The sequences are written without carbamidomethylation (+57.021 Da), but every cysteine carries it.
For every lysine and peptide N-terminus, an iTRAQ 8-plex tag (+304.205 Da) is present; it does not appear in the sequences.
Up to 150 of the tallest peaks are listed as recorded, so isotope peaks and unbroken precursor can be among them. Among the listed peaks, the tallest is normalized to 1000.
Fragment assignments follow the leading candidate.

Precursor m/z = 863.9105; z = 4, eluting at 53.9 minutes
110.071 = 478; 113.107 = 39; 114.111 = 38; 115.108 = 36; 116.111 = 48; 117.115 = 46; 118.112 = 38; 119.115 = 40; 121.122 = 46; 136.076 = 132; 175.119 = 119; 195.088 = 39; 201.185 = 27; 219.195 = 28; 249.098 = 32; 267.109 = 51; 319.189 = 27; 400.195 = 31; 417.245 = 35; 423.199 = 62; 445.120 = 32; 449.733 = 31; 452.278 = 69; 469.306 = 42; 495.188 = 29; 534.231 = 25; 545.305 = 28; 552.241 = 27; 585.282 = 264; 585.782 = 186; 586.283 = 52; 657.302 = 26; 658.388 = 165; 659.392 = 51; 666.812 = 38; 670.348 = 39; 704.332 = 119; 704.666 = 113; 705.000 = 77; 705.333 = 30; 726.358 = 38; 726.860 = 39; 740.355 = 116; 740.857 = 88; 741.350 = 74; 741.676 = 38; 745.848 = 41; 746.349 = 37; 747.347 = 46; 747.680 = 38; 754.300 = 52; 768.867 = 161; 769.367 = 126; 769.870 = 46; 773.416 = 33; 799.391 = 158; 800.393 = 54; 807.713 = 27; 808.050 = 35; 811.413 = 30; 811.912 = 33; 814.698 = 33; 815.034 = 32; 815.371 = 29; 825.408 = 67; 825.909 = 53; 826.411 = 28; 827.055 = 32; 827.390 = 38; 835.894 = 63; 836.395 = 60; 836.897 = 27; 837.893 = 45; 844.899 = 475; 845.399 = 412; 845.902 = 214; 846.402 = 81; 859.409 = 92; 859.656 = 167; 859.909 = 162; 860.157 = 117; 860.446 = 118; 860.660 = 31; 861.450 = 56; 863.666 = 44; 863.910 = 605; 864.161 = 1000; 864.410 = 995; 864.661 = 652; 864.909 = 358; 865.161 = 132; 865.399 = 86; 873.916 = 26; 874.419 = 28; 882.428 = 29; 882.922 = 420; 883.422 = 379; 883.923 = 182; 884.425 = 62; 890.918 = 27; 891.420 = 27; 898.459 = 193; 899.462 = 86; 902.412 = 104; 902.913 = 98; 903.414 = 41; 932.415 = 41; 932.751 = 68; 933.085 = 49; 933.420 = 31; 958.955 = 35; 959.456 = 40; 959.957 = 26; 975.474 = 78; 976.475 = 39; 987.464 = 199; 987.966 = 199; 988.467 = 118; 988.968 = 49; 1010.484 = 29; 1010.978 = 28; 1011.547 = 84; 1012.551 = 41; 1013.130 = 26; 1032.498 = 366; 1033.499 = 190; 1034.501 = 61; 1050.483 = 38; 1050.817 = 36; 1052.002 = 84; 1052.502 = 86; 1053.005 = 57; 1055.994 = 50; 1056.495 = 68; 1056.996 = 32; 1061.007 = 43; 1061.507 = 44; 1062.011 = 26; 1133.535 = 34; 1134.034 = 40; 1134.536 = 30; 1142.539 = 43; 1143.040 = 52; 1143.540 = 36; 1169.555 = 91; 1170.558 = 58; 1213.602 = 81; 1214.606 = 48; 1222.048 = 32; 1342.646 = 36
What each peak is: 175.119 -> y(1) | 417.245 -> y(3) | 545.305 -> y(4) | 658.388 -> y(5) | 773.416 -> y(6) | 860.446 -> y(7) | 975.474 -> y(8) | 1032.498 -> y(9) | 1169.555 -> y(10) | 585.282 -> y(10)(2+) | 666.812 -> y(11)(2+) | 745.848 -> y(13)(2+) | 844.899 -> y(15)(2+) | 902.412 -> y(16)(2+) | 958.955 -> y(17)(2+) | 987.464 -> y(18)(2+) | 1055.994 -> y(19)(2+) | 704.332 -> y(19)(3+) | 747.347 -> y(20)(3+) | 814.698 -> y(22)(3+) | 452.278 -> b(1) | 670.348 -> b(2) | 799.391 -> b(3) | 898.459 -> b(4) | 1011.547 -> b(5) | 1213.602 -> b(7) | 1342.646 -> b(8) | 740.355 -> b(9)(2+) | 768.867 -> b(10)(2+) | 825.408 -> b(11)(2+) | 882.922 -> b(12)(2+) | 1010.484 -> b(15)(2+) | 1061.007 -> b(16)(2+) | 1142.539 -> b(17)(2+) | 807.713 -> b(18)(3+) | 932.415 -> b(22)(3+) | 835.894 -> y(15)-18(2+) | 873.916 -> b(12)-18(2+) | 1052.002 -> b(16)-18(2+) | 1133.535 -> b(17)-18(2+) | 859.409 -> p-18(4+) | 859.656 -> p-17(4+) | 863.910 -> p(4+) | 195.088 -> internal-HG | 249.098 -> internal-EH-18 | 267.109 -> internal-EH | 423.199 -> internal-HGID | 657.302 -> internal-PTGTYH | 110.071 -> imm. H | 136.076 -> imm. Y | 113.107 -> reporter ion | 114.111 -> reporter ion | 115.108 -> reporter ion | 116.111 -> reporter ion | 117.115 -> reporter ion | 118.112 -> reporter ion | 119.115 -> reporter ion | 121.122 -> reporter ion | 585.782 -> y(10)(2+) isotope | 586.283 -> y(10)(2+) 2nd isotope | 659.392 -> y(5) isotope | 704.666 -> y(19)(3+) isotope | 705.000 -> y(19)(3+) 2nd isotope | 705.333 -> y(19)(3+) 3rd isotope | 740.857 -> b(9)(2+) isotope | 741.350 -> b(9)(2+) 2nd isotope | 746.349 -> y(13)(2+) isotope | 747.680 -> y(20)(3+) isotope | 769.367 -> b(10)(2+) isotope | 769.870 -> b(10)(2+) 2nd isotope | 800.393 -> b(3) isotope | 808.050 -> b(18)(3+) isotope | 815.034 -> y(22)(3+) isotope | 815.371 -> y(22)(3+) 2nd isotope | 825.909 -> b(11)(2+) isotope | 826.411 -> b(11)(2+) 2nd isotope | 836.395 -> y(15)-18(2+) isotope | 836.897 -> y(15)-18(2+) 2nd isotope | 845.399 -> y(15)(2+) isotope | 845.902 -> y(15)(2+) 2nd isotope | 846.402 -> y(15)(2+) 3rd isotope | 859.909 -> p-17(4+) isotope | 860.157 -> p-17(4+) 2nd isotope | 861.450 -> y(7) isotope | 864.161 -> p(4+) isotope | 864.410 -> p(4+) 2nd isotope | 864.661 -> p(4+) 3rd isotope | 874.419 -> b(12)-18(2+) isotope | 883.422 -> b(12)(2+) isotope | 883.923 -> b(12)(2+) 2nd isotope | 884.425 -> b(12)(2+) 3rd isotope | 899.462 -> b(4) isotope | 902.913 -> y(16)(2+) isotope | 903.414 -> y(16)(2+) 2nd isotope | 932.751 -> b(22)(3+) isotope | 933.085 -> b(22)(3+) 2nd isotope | 933.420 -> b(22)(3+) 3rd isotope | 959.456 -> y(17)(2+) isotope | 959.957 -> y(17)(2+) 2nd isotope | 976.475 -> y(8) isotope | 987.966 -> y(18)(2+) isotope | 988.467 -> y(18)(2+) 2nd isotope | 988.968 -> y(18)(2+) 3rd isotope | 1010.978 -> b(15)(2+) isotope | 1012.551 -> b(5) isotope | 1033.499 -> y(9) isotope | 1034.501 -> y(9) 2nd isotope | 1052.502 -> b(16)-18(2+) isotope | 1053.005 -> b(16)-18(2+) 2nd isotope | 1056.495 -> y(19)(2+) isotope | 1056.996 -> y(19)(2+) 2nd isotope | 1061.507 -> b(16)(2+) isotope | 1062.011 -> b(16)(2+) 2nd isotope | 1134.034 -> b(17)-18(2+) isotope | 1134.536 -> b(17)-18(2+) 2nd isotope | 1143.040 -> b(17)(2+) isotope | 1143.540 -> b(17)(2+) 2nd isotope | 1170.558 -> y(10) isotope | 1214.606 -> b(7) isotope
Peptide candidates:
1) FW(diox)EVISDEHGIDPTGTYHGDSDLQLER: fairly confident, 90%
Mods: dioxidation on W2
Monoisotopic mass: 3451.6111 Da
Intensity explained: 90%
Bonds covered: 23 of 26
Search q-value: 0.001
Order not fixed by the main ion series: S6-D7, P13-T14, L25-E26

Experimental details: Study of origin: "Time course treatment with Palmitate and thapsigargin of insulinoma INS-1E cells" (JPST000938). The sample was obtained from Rattus rattus. Sample conditions: material: INS-1E insulinoma cells; strain: INS-1E. Protease used: trypsin. The fragmentation method was HCD, and the measurements were made on LTQ Orbitrap Velos.